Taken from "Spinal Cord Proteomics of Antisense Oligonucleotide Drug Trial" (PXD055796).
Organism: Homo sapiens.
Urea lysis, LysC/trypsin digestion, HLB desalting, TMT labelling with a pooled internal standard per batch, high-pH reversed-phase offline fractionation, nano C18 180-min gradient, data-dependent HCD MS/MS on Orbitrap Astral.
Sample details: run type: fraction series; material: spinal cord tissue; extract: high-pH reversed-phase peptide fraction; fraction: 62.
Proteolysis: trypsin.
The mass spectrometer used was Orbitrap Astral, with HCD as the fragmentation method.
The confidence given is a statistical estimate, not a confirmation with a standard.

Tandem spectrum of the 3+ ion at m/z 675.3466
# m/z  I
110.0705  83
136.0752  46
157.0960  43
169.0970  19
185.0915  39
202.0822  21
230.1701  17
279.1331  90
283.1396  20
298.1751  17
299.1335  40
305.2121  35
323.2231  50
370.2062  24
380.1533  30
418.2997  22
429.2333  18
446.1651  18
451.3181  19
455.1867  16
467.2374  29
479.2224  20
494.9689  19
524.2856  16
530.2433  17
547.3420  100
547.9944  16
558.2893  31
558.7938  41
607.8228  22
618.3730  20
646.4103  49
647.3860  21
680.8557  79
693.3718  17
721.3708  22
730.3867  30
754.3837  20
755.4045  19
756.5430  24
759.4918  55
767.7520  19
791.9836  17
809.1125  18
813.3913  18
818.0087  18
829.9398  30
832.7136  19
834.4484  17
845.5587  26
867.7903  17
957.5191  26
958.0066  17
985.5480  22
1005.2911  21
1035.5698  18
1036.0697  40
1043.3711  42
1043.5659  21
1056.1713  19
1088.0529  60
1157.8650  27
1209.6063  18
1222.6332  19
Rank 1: [+304.2071]-IEVLYGDEHVAQSPY - almost certain
Chemical formula: C86[13C]7H139N19[15N]2O29; Intensity explained: 33%; Cleavages seen: 8 of 14; Protein match: Protein O-glucosyltransferase 3 (POGLUT3, Q7Z4H8); Position in protein: 116-130; Cleavage: one end was not made by the enzyme; Order not fixed by the main ion series: Y5-H9, A11-Q12, P14-Y15
Assigned peaks: 547.3420 b2; 279.1331 y2; 110.0705 immonium H; 680.8557 b9^2; 759.4918 b4; 646.4103 b3; 136.0752 immonium Y; 305.2121 cleaved tag; 829.9398 b12^2; 730.3867 b10^2; 418.2997 b1